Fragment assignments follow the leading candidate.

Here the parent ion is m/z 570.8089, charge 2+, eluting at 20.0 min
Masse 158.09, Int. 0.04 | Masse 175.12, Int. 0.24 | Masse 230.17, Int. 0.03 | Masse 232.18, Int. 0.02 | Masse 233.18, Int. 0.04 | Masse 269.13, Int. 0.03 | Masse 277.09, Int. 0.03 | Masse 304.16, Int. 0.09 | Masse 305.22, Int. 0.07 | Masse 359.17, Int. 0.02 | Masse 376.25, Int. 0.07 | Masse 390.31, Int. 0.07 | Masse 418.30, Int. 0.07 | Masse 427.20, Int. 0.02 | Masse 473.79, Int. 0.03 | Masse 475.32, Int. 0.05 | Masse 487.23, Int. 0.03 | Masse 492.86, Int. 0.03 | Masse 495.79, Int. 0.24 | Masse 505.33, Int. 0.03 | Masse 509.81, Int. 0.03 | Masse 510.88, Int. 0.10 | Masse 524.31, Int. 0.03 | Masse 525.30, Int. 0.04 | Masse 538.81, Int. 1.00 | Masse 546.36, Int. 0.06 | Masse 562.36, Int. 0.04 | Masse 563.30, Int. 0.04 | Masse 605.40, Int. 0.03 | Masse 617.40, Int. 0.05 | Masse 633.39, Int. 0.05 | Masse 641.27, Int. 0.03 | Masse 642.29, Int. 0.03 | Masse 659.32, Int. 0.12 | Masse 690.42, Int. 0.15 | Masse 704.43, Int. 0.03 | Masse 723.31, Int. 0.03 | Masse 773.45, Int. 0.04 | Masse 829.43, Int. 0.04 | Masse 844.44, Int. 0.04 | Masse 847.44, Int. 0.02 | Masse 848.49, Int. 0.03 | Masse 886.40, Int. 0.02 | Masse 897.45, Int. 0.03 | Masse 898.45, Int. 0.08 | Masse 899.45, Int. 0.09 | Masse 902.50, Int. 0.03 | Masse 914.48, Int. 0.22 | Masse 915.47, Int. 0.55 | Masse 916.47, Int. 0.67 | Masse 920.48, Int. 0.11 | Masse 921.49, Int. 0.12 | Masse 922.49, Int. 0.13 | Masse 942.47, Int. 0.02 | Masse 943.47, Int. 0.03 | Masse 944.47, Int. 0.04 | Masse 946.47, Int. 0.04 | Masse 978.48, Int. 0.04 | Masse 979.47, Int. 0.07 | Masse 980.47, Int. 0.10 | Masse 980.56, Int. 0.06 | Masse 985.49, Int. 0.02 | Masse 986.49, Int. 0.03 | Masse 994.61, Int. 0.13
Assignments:
| m/z | ion |
|---|---|
| 175.12 | y1 +R |
| 304.16 | y2 +E |
| 723.31 | y7 |
| 418.30 | b1 +[+304.2071]-I |
| 505.33 | b2 +S |
| 562.36 | b3 +G |
| 633.39 | b4 +A |
| 690.42 | b5 +G |
| 158.09 | y1-NH3 |
| 659.32 | y7-CH4SO |
| 773.45 | b6-CH4SO |
| 902.50 | b7-CH4SO |
| 390.31 | a1 |
| 605.40 | a4 |
| 538.81 | precursor-CH4SO(2+) |
| 305.22 | whole tag |
Candidate peptides:
* [+304.2071]-ISGAGM[+15.9949]ER, probability 90%
Elemental formula: C40[13C]7H82N12[15N]2O16S
Matched intensity: 36%
Bonds covered: 7 of 7
Taxon: Mus musculus

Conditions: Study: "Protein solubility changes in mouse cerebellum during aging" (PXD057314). Taxonomy: Mus musculus. Experimental condition: run type: fraction series; material: cerebellum; fraction: 54. The proteins were cleaved with trypsin. Fragmentation: HCD; instrument: Orbitrap Exploris 480.